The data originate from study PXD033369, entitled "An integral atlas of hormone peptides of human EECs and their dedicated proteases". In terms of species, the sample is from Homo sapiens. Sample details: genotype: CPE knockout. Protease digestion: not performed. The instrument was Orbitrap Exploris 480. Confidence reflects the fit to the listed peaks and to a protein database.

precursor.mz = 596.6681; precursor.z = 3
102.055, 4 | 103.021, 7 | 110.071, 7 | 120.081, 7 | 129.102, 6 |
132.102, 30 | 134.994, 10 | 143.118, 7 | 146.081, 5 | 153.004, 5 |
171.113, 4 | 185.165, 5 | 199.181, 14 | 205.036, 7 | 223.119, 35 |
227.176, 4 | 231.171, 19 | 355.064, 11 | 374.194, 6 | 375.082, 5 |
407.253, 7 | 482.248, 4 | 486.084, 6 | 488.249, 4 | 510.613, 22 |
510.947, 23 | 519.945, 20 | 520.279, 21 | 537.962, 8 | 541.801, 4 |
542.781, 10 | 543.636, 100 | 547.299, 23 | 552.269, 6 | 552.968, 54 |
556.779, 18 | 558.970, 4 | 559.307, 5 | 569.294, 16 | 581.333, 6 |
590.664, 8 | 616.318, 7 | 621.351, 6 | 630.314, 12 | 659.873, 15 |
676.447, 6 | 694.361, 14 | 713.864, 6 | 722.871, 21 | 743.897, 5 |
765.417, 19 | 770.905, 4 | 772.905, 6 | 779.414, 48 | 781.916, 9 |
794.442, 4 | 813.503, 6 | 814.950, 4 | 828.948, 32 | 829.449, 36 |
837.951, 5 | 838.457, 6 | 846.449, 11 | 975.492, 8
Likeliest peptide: RFKDLGEEHFKGLVL - 99%
Modified residues: none | Molecular formula: C83H130N22O22 | Theoretical neutral mass: 1786.9730 Da | Share of listed intensity explained: 39% | Backbone bonds with an ion: 9 of 14 | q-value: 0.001 | Species: Bos taurus | Precursor neutral mass: 1786.982 Da | Stretches of unproven order: R1-D4, L5-E7
Fragment ions: {"immonium E": 102.055, "immonium H": 110.071, "immonium F": 120.081, "y1": 132.102, "y2": 231.171, "y7^2": 407.253, "b8^2": 488.249, "b4": 547.299, "b9^2": 556.779, "parent-18^3": 590.664, "y11^2": 621.351, "b10^2": 630.314, "y6": 676.447, "b11^2": 694.361, "b12-18^2": 713.864, "b12^2": 722.871, "b13-17^2": 770.905, "b13^2": 779.414, "y7": 813.503, "b14^2": 828.948, "b14^2+i": 829.449, "b7": 846.449, "b8": 975.492}